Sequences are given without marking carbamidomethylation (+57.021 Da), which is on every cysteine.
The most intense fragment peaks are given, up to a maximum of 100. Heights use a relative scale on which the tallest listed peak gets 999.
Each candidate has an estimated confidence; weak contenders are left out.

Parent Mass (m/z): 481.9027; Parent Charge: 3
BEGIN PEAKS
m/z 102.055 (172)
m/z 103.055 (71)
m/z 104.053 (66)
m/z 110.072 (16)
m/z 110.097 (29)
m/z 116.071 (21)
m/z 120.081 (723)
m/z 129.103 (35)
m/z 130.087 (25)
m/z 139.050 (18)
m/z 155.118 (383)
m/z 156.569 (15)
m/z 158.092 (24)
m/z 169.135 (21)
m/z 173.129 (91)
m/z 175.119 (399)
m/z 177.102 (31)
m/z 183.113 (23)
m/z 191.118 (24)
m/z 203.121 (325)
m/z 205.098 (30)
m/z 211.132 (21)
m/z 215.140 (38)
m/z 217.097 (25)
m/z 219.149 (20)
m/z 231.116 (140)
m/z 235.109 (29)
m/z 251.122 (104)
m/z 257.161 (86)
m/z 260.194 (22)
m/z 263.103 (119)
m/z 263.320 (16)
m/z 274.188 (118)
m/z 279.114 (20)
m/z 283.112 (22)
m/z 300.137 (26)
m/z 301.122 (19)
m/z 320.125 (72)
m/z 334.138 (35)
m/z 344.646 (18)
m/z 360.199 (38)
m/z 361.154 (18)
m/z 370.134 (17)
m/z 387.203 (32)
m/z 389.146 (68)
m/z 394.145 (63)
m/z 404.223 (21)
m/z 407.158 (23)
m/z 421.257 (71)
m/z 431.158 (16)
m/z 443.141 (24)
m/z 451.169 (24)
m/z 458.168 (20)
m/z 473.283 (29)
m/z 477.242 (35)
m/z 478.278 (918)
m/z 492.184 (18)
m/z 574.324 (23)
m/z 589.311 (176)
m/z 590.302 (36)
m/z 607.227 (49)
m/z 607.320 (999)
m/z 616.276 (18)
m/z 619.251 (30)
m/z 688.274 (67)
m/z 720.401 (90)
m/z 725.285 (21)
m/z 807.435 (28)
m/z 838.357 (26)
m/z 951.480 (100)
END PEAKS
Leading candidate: VMFDGSSIEGFVR (very strong, 99%)
Modifications: none; Elemental formula: C64H98N16O20S; Theoretical neutral mass: 1442.6864 Da; Intensity explained: 75%; Backbone bonds with an ion: 8 of 12; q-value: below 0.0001; Protein: Glutamine synthetase (glnA, P12425); Location: 50-62; Taxon: Bacillus subtilis; Residues the ladder does not order: V1-M2, F3-S6
Fragment ions: 607.320 -> y5+ | 478.278 -> y4+ | 120.081 -> imm(F) | 175.119 -> y1+ | 203.121 -> a2+ | 589.311 -> y5-H2O+ | 102.055 -> imm(E) | 231.116 -> b2+ | 263.103 -> internal FD | 274.188 -> y2+ | 251.122 -> internal MF-CO | 720.401 -> y6+ | 257.161 -> y2-NH3+ | 320.125 -> internal FDG | 421.257 -> y3+ | 104.053 -> imm(M) | 394.145 -> internal MFD | 334.138 -> internal EGF | 177.102 -> internal GF-CO | 619.251 -> b6-H2O+ | 205.098 -> internal GF | 235.109 -> internal FD-CO | 807.435 -> y7+ | 158.092 -> y1-NH3+ | 407.158 -> internal FDGS | 404.223 -> y7++ | 211.132 -> y3++ | 279.114 -> internal MF

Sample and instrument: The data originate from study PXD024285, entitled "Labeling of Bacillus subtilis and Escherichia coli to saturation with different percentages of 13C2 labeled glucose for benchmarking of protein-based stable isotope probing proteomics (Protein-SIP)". Organisms in this study: Escherichia coli and Bacillus subtilis subsp. subtilis 6051-HGW. Cell pellets lysed in SDS/DTT buffer at 95 °C, FASP tryptic digestion; 400-800 ng peptides on C18 precolumn and 50 cm PepMap C18 column, 140 min gradient, Q Exactive Plus, MS1 resolution 70,000, data-dependent MS/MS. Sample conditions: strain: ATCC 6051; material: cells; medium: Bacillus minimal medium with glucose; treatment: glucose-2-13C labeling; dose: 0% 13C2 glucose (natural abundance). The protease used was trypsin. The mass spectrometer used was Q Exactive Plus, with HCD as the fragmentation method.